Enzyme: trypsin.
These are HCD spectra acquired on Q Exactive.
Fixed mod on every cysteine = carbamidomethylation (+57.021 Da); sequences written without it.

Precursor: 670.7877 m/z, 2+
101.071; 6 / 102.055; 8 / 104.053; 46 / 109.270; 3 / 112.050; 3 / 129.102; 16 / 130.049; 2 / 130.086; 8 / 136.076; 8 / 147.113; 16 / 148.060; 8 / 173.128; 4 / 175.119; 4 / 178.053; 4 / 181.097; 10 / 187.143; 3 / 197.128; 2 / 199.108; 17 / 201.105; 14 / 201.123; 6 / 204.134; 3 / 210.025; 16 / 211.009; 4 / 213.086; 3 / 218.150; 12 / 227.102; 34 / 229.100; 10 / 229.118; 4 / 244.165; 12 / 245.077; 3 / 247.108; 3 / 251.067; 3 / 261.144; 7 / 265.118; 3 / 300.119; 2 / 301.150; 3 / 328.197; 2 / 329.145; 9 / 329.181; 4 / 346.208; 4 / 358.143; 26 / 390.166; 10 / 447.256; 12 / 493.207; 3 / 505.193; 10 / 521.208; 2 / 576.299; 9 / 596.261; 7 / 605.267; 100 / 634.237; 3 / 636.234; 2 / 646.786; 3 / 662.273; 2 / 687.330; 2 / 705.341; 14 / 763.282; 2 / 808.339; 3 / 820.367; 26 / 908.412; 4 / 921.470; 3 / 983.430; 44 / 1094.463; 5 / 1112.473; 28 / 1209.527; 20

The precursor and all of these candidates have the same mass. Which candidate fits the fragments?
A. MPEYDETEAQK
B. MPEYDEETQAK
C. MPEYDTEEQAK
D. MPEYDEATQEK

Chosen: B (MPEYDEETQAK).

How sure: 0.99
Explained peaks:
- y10 2+, 605.267
- imm M, 104.053
- y8, 983.430
- int(PE), 227.102
- y9, 1112.473
- b3, 358.143
- y7, 820.367
- y10, 1209.527
- int(PE-CO), 199.108
- y1-H2O, 129.102
- y1, 147.113
- y6, 705.341
- a2, 201.105
- y4, 447.256
- y2, 218.150
- b2, 229.100
- int(PEY), 390.166
- int(PEYD), 505.193
- y5, 576.299
- imm E, 102.055
- y1-NH3, 130.086
- imm Y, 136.076
- y10-H2O 2+, 596.261
- imm Q, 101.071
- y2-NH3, 201.123
- y9-H2O, 1094.463
- y3, 346.208
- y3-NH3, 329.181
- int(PEYDE), 634.237
- int(TQA), 301.150
- int(DE), 245.077
- y6-H2O, 687.330
- b5, 636.234
- int(PEYDEE), 763.282
- b4, 521.208
- p-NH3 2+, 662.273
- y3-H2O, 328.197